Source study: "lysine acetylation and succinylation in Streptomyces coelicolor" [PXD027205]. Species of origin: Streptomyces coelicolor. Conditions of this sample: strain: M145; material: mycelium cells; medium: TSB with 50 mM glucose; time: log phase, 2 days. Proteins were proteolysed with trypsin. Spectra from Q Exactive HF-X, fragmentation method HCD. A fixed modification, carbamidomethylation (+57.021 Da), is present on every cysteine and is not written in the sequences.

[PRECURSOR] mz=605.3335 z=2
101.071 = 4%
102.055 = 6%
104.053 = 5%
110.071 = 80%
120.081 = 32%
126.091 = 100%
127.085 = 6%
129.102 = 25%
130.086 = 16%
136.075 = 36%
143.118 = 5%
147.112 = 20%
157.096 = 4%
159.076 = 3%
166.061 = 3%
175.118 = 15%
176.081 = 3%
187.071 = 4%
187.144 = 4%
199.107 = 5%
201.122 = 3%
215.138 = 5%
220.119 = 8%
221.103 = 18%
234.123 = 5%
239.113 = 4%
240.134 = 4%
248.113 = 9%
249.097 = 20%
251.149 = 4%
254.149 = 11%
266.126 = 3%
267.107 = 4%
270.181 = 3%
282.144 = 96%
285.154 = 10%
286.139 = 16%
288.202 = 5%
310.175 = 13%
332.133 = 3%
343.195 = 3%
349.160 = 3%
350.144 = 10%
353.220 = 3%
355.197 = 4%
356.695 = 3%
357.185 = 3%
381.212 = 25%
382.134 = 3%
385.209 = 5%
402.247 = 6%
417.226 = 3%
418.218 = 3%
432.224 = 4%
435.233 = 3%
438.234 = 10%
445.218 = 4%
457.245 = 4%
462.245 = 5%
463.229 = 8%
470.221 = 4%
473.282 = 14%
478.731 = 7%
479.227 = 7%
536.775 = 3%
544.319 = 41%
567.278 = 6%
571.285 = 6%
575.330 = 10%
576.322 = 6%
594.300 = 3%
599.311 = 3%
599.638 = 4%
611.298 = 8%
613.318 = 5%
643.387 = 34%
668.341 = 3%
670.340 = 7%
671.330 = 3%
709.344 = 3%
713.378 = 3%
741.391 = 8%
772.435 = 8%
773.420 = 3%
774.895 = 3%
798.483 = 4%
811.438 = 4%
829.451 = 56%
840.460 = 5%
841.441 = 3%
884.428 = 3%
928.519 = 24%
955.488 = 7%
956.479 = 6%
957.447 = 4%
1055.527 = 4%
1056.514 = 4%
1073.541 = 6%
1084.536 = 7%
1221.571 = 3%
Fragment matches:
y(1) +R: 175.12
y(2) +I: 288.20
y(3) +N: 402.25
y(4) +A: 473.28
y(5) +A: 544.32
y(6) +V: 643.39
y(7) +E: 772.44
y(8) +G: 829.45
y(9) +V: 928.52
b(2) +[Gln->pyro-Glu]-QK[Acetyl]: 282.14
b(3) +V: 381.21
b(4) +G: 438.23
b(5) +E: 567.28
y(8)-H2O: 811.44
a(2): 254.15
a(3): 353.22
internal VGE: 286.14
internal VGEV: 385.21
imm. Q: 101.07
imm. E: 102.06
imm. K(ac)-NH3: 126.09
imm. K(ac): 143.12
Candidate: [Gln->pyro-Glu]-QK[Acetyl]VGEVAANIR
Confidence: 99%
Molecular formula: C52H88N16O17 | Error: +0.9 ppm | Source protein: Large ribosomal subunit protein uL6 (rplF, P46786) | Order not shown by the fragments: Q1-K2